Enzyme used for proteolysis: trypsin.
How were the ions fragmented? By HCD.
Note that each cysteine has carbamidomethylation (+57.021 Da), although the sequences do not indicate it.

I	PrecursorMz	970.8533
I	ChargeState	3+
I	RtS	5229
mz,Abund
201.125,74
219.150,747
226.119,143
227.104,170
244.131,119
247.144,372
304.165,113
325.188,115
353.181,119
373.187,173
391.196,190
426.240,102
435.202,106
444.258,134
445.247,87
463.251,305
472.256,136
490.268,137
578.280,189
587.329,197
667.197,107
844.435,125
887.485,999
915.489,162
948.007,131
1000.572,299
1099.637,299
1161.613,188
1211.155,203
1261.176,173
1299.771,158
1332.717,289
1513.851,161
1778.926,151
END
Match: FVGSVVDTLVDAGHDVTVVLPVIDSTQK (confidence 90%)
PTMs: none | Formula: C130H212N32O43 | Calculated monoisotopic mass: 2909.5386 Da | Error: -0.2 ppm | Share of listed intensity explained: 73% | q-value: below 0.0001 | Neutral mass: 2909.538 Da | Residues the ladder does not order: F1-V2, D7-H14, D15-V18, P21-I23, S25-K28
Peak identities: {"int VT": 201.13, "a2": 219.15, "int VGS-H2O": 226.12, "int VGS": 244.13, "b2": 247.14, "b3": 304.17, "b4-H2O": 373.19, "b4": 391.20, "y4-H2O": 445.25, "y4": 463.25, "b5-H2O": 472.26, "b5": 490.27, "y5": 578.28, "y8": 887.49, "y9": 1000.57, "y10": 1099.64, "y22++": 1161.61, "y23++": 1211.16, "y26++": 1332.72, "y14": 1513.85}